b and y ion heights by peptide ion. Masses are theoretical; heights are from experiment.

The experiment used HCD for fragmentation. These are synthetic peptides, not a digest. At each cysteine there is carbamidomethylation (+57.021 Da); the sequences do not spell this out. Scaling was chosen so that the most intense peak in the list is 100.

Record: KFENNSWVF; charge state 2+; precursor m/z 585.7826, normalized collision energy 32
```
166.086; 100 "y1"
265.155; 28 "y2"
405.213; 6 "b3"
519.256; 5 "b4"
633.299; 10 "b5"
720.331; 60 "b6"
906.410; 75 "b7"
1005.479; 29 "b8"
```

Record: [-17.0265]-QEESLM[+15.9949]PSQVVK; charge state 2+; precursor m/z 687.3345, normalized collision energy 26
```
147.113; 9 "y1"
241.082; 7 "b2"
246.181; 4 "y2"
345.250; 2 "y3"
370.124; 7 "b3"
402.718; 4 "y7^2"
457.157; 13 "b4"
459.260; 3 "y8^2"
473.308; 2 "y4"
502.776; 2 "y9^2"
560.340; 2 "y5"
570.241; 15 "b5"
657.393; 100 "y6"
717.276; 10 "b6"
804.428; 32 "y7"
917.512; 6 "y8"
1004.544; 3 "y9"
1128.488; 2 "b10"
```

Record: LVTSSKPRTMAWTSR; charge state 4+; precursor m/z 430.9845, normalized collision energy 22
```
175.119; 6 "y1"
182.103; 1 "y3^2"
213.160; 9 "b2"
262.151; 5 "y2"
275.143; 1 "y4^2"
363.199; 16 "y3"
469.910; 5 "y12^3"
503.593; 100 "y13^3"
536.616; 55 "y14^3"
549.278; 4 "y4"
551.308; 2 "b10^2"
553.282; 13 "y9^2"
586.826; 9 "b11^2"
617.330; 1 "y10^2"
620.315; 1 "y5"
660.846; 4 "y11^2"
679.866; 2 "b12^2"
704.362; 7 "y12^2"
754.886; 1 "y13^2"
```

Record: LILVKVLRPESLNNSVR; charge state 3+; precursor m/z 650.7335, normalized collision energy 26
```
175.119; 5 "y1"
227.175; 46 "b2"
340.259; 32 "b3"
439.328; 7 "b4"
468.342; 10 "b8^2"
586.313; 7 "y10^2"
642.855; 24 "y11^2"
666.491; 2 "b6"
692.389; 56 "y12^2"
756.436; 95 "y13^2"
789.421; 2 "y7"
805.970; 66 "y14^2"
862.513; 100 "y15^2"
919.055; 5 "y16^2"
1015.517; 7 "y9"
```

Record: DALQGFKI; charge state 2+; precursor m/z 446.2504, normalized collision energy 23
```
132.102; 25 "y1"
187.071; 73 "b2"
260.197; 33 "y2"
296.676; 5 "y5^2"
300.155; 49 "b3"
353.218; 62 "y6^2"
380.703; 5 "b7^2"
388.737; 4 "y7^2"
407.265; 7 "y3"
428.214; 12 "b4"
464.287; 97 "y4"
485.235; 7 "b5"
592.345; 100 "y5"
632.304; 22 "b6"
705.429; 75 "y6"
760.399; 7 "b7"
776.466; 1 "y7"
```

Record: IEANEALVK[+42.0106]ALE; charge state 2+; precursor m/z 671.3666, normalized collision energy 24
```
148.060; 29 "y1"
243.134; 16 "b2"
261.145; 54 "y2"
314.171; 5 "b3"
332.182; 18 "y3"
428.214; 5 "b4"
502.287; 48 "y4"
505.779; 100 "b9^2"
541.298; 66 "b10^2"
557.257; 7 "b5"
597.840; 4 "b11^2"
601.356; 21 "y5"
628.294; 21 "b6"
714.440; 7 "y6"
741.378; 21 "b7"
785.477; 3 "y7"
840.446; 26 "b8"
1010.552; 28 "b9"
1081.589; 64 "b10"
1194.673; 5 "b11"
```

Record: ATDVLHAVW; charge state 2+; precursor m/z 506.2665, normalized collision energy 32
```
173.092; 58 "b2"
205.097; 100 "y1"
288.119; 24 "b3"
304.166; 11 "y2"
319.169; 4 "b6^2"
387.187; 10 "b4"
470.748; 2 "y8^2"
500.271; 5 "b5"
512.262; 35 "y4"
625.346; 23 "y5"
637.330; 46 "b6"
708.367; 73 "b7"
724.414; 18 "y6"
807.436; 38 "b8"
839.441; 52 "y7"
940.489; 12 "y8"
```